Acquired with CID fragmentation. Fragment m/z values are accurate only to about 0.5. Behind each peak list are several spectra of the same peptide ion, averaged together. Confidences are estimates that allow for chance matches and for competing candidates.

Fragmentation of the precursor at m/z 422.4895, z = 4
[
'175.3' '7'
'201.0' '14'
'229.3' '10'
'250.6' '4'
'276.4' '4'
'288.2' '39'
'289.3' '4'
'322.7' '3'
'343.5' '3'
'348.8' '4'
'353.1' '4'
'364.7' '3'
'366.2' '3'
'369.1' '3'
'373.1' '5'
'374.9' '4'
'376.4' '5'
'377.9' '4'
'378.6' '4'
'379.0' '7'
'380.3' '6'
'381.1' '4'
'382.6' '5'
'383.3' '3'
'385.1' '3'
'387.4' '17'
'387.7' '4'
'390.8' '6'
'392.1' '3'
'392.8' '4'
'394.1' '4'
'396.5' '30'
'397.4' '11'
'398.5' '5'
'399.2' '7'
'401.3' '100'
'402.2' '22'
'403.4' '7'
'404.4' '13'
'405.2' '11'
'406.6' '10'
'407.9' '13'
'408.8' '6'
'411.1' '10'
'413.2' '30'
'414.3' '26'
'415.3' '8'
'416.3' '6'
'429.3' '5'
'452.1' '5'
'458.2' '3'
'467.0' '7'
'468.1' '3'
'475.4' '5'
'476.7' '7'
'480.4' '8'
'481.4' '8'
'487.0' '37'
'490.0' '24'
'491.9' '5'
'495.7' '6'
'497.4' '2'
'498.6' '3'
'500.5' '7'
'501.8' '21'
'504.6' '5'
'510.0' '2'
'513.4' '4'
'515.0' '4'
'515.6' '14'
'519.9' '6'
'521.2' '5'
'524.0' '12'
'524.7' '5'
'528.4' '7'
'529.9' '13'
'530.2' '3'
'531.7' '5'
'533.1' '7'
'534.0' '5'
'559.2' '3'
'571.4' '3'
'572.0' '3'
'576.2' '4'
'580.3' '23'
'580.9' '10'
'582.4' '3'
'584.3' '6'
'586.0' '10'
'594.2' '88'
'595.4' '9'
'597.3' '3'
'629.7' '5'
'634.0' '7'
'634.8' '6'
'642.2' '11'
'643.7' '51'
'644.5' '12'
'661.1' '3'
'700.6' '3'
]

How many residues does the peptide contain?
Peptide length = 14 residues.

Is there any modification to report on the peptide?
Yep: cyclisation to pyroglutamate on Q1.

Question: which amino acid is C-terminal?
R (arginine).

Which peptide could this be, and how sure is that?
{"Q(pyro)MAVREKVFDVIIR": "confident"}

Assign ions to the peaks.
288.2: y2
401.3: y3
402.2: y3 isotope
413.2: b4
594.2: b10(2+)
643.7: b11(2+)